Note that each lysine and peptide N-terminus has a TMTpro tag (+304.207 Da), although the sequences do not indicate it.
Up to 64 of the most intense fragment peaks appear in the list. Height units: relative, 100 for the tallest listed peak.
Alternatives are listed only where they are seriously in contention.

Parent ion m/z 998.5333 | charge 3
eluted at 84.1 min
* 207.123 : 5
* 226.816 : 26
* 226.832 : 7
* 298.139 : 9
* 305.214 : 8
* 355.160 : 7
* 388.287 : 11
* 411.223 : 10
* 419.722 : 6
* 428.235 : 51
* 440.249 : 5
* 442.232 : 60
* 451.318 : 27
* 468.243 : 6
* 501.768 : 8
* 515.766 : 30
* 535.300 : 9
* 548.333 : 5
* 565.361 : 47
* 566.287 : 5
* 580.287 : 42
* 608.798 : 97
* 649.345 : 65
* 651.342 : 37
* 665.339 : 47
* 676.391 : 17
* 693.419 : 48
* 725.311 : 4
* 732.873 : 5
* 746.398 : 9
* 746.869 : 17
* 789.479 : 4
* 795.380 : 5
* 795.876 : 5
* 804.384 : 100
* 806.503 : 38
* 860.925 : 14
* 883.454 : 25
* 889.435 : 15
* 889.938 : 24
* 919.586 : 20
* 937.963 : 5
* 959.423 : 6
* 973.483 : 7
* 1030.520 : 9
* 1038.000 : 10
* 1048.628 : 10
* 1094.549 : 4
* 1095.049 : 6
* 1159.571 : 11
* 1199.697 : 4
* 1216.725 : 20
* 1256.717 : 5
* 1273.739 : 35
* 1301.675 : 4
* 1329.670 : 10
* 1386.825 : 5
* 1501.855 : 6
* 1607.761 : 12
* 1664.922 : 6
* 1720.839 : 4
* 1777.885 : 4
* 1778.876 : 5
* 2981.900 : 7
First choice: TENPHFEGIYDIGPAELLQNK
Match confidence: 0.99
Lower-ranked matches: none in contention
Formula: C123[13C]14H211N29[15N]4O41; Monoisotopic mass: 2992.5791 Da; Precursor error: -0.4 ppm; Cleavages seen: 19 of 20; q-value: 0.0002; Protein: Rhodanese-related sulfurtransferases (Bd3549, Q6MHJ2); Location: 10-30; Precursor neutral mass: 2992.578 Da
Ion assignments:
451.318  y1
565.361  y2
693.419  y3
806.503  y4
919.586  y5
1048.628  y6
1216.725  y8
1273.739  y9
1386.825  y10
1501.855  y11
1664.922  y12
535.300  b2
649.345  b3
746.398  b4
883.454  b5
442.232  b5^2+
1030.520  b6
515.766  b6^2+
1159.571  b7
580.287  b7^2+
608.798  b8^2+
1329.670  b9
665.339  b9^2+
746.869  b10^2+
1607.761  b11
804.384  b11^2+
1720.839  b12
860.925  b12^2+
889.435  b13^2+
937.963  b14^2+
973.483  b15^2+
1038.000  b16^2+
1094.549  b17^2+
548.333  y2-NH3
676.391  y3-NH3
789.479  y4-NH3
1199.697  y8-NH3
1256.717  y9-NH3
795.380  b11-H2O^2+
795.876  b11-NH3^2+
1301.675  a9
298.139  PAE internal
355.160  GPAE internal
411.223  PAEL internal
305.214  tag ion
889.938  b13^2+ isotope
1095.049  b17^2+ isotope

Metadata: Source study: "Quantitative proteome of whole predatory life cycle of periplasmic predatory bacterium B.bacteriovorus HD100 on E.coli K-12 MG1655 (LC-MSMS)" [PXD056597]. The sample under study is from Bdellovibrio bacteriovorus HD100. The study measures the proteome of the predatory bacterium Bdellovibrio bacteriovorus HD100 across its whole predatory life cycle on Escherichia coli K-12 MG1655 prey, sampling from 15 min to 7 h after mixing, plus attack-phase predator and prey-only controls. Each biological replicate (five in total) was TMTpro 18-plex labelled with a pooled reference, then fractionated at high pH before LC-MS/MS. The digestion used trypsin. The mass spectrometer was Orbitrap Fusion Lumos.